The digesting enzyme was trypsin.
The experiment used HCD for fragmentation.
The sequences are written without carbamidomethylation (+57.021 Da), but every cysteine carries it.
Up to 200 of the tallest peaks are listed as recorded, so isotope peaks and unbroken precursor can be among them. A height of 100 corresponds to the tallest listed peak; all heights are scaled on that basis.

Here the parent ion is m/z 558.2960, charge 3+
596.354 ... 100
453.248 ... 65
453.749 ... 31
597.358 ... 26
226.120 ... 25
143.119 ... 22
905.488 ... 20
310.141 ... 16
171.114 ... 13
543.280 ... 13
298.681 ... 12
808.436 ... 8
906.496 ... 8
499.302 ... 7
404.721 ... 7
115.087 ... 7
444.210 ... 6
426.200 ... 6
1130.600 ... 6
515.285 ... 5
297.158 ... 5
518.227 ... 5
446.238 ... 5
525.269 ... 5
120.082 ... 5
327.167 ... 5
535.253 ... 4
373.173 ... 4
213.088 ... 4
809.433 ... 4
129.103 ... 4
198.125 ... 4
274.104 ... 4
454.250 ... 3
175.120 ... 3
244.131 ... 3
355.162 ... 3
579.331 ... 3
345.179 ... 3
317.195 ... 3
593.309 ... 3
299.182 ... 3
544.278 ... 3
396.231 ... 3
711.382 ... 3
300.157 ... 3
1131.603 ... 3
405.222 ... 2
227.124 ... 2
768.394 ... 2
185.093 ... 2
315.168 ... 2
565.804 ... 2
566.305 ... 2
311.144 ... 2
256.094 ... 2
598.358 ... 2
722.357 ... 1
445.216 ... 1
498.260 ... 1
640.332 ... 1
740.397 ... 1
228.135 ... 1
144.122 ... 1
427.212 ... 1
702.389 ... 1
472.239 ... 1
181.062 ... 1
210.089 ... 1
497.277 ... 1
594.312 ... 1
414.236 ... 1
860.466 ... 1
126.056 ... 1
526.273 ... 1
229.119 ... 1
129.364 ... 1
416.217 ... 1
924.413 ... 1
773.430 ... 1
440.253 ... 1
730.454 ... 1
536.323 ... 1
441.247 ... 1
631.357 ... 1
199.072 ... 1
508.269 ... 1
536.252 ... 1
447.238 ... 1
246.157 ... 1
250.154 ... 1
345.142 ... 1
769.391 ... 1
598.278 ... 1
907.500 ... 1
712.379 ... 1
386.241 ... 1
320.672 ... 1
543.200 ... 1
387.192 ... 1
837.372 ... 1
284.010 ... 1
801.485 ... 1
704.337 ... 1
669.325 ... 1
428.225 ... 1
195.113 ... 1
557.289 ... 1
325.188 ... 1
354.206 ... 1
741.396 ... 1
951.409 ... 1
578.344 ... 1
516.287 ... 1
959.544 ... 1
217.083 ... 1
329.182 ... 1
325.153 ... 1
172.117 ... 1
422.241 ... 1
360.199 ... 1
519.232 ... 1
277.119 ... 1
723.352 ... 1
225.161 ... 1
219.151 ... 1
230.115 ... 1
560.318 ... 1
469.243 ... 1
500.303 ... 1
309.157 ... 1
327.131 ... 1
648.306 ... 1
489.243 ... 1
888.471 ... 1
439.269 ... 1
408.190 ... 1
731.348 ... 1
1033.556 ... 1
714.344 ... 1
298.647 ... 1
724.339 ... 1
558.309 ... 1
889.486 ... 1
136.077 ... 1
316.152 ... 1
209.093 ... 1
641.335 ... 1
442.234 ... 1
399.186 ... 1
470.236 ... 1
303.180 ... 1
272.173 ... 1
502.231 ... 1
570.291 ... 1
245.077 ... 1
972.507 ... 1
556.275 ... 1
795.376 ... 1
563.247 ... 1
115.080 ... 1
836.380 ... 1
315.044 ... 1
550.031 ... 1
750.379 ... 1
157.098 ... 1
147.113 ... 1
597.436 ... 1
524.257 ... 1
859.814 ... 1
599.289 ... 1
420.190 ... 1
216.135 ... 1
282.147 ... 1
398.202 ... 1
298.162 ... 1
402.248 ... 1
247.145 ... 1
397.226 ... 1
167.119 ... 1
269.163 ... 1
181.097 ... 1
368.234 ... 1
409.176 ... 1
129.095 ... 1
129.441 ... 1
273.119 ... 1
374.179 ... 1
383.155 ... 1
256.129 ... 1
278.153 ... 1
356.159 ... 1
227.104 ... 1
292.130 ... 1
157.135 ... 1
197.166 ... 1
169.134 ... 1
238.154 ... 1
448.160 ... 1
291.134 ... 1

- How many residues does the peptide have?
  A total of 16 residues.

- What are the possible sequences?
  AVESGVPQPPDPPVQR 99%

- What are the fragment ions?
  129.103 [internal GV-CO], 143.119 [a2+], 144.122 [a2+ isotope], 157.098 [internal GV], 167.119 [internal PP-CO], 171.114 [b2+], 172.117 [b2+ isotope], 175.120 [y1+], 185.093 [internal PD-CO], 195.113 [internal PP], 198.125 [internal PQ-CO], 199.072 [internal ES-H2O], 213.088 [internal PD], 217.083 [internal ES], 226.120 [internal PQ], 227.124 [internal PQ isotope], 228.135 [internal VQ], 229.119 [internal VE], 244.131 [internal SGV], 250.154 [y4++], 256.094 [internal ESG-H2O], 274.104 [internal ESG], 282.147 [b3-H2O+], 298.681 [y5++], 299.182 [y5++ isotope], 300.157 [b3+], 303.180 [y2+], 310.141 [internal PPD], 311.144 [internal PPD isotope], 316.152 [internal VES], 325.188 [internal VPQ], 373.173 [internal VESG], 374.179 [internal VESG isotope], 387.192 [b4+], 402.248 [y3+], 404.721 [y7++], 405.222 [y7++ isotope], 416.217 [a5+], 422.241 [internal VPQP], 426.200 [b5-H2O+], 444.210 [b5+], 445.216 [b5+ isotope], 453.248 [y8++], 453.749 [y8++ isotope], 454.250 [y8++ 2nd isotope], 499.302 [y4+], 500.303 [y4+ isotope], 508.269 [y9-H2O++], 515.285 [a6+], 516.287 [a6+ isotope], 525.269 [b6-H2O+], 526.273 [b6-H2O+ isotope], 535.253 [internal PQPPD], 536.252 [internal PQPPD isotope], 543.280 [b6+], 544.278 [b6+ isotope], 565.804 [y10++], 566.305 [y10++ isotope], 579.331 [y5-NH3+], 596.354 [y5+], 597.358 [y5+ isotope], 598.358 [y5+ 2nd isotope], 640.332 [b7+], 641.335 [b7+ isotope], 711.382 [y6+], 712.379 [y6+ isotope], 740.397 [a8+], 741.396 [a8+ isotope], 750.379 [b8-H2O+], 768.394 [b8+], 769.391 [b8+ isotope], 808.436 [y7+], 809.433 [y7+ isotope], 905.488 [y8+], 906.496 [y8+ isotope], 907.500 [y8+ 2nd isotope], 1033.556 [y9+], 1130.600 [y10+], 1131.603 [y10+ isotope]

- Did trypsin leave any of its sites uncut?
  Missed cleavages: none.